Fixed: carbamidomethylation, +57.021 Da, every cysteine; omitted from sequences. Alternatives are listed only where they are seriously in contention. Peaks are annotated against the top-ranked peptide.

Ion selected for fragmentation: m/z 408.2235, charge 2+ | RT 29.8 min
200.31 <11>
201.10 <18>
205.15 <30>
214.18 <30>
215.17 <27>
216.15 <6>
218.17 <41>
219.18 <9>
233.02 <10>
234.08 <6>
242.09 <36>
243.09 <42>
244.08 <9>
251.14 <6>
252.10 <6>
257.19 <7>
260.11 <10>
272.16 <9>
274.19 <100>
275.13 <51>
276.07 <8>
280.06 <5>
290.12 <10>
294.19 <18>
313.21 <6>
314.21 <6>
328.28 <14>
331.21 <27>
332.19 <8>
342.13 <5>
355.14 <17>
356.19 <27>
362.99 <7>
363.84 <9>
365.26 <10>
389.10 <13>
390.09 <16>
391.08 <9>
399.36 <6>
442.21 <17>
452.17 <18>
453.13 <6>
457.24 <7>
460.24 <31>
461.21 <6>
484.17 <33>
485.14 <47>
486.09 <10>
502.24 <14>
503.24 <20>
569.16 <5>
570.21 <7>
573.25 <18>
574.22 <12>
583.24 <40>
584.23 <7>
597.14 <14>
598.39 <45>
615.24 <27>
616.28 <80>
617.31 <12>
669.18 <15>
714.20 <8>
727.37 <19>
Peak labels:
| m/z | ion |
|---|---|
| 201.10 | y2-NH3 |
| 218.17 | y2 |
| 243.09 | b2 |
| 313.21 | y3-H2O |
| 314.21 | y3-NH3 |
| 331.21 | y3 |
| 356.19 | b3 |
| 399.36 | precursor-H2O²⁺ |
| 442.21 | y4-H2O |
| 457.24 | a4 |
| 460.24 | y4 |
| 461.21 | y4 13C |
| 485.14 | b4 |
| 486.09 | b4 13C |
| 573.25 | y5 |
| 598.39 | b5 |
First choice: [Gln->pyro-Glu]-QMIELAK
Conf.: likely
Close rivals: [Gln->pyro-Glu]-QMIEIAK, long shot
The sequence fits with Ile and with Leu.
Observed mass: 814.432 Da

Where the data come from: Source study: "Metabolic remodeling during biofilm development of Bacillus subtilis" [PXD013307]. The analysed material came from Bacillus subtilis subsp. subtilis NCIB 3610 = ATCC 6051 = DSM 10. The sample: strain: NCIB 3610; material: pellicle biofilm cells; time: 32 h. Protein digestion was performed with trypsin. Ions fragmented via HCD. Fragment tolerance: 0.5 m/z.